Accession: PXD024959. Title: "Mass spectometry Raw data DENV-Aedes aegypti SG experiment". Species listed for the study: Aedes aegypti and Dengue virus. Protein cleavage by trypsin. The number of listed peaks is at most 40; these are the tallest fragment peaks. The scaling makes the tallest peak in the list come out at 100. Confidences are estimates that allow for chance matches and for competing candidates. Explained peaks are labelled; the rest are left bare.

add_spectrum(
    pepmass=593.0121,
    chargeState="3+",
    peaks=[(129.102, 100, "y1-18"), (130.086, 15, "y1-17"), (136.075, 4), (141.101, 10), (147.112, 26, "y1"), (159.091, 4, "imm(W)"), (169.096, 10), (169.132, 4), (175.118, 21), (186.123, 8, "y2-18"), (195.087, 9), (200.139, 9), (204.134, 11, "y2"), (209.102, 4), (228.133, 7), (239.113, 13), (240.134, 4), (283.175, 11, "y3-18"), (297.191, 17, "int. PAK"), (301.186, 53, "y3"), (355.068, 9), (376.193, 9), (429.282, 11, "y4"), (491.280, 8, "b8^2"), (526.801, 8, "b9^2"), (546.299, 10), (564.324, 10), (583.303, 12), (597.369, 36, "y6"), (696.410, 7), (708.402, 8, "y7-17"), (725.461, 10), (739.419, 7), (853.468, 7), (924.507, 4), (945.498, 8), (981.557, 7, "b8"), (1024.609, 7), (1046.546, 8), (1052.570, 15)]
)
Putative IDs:
#1 KWSRPVLNAQPAKPGK 90%
Mods: none
Precursor mass error: -0.8 ppm
Explained intensity: 59%
Bonds covered: 7 of 15
From protein: Large ribosomal subunit protein uL13 (110677764, Q1HR63)
Organism: Aedes aegypti
Measured neutral mass: 1776.014 Da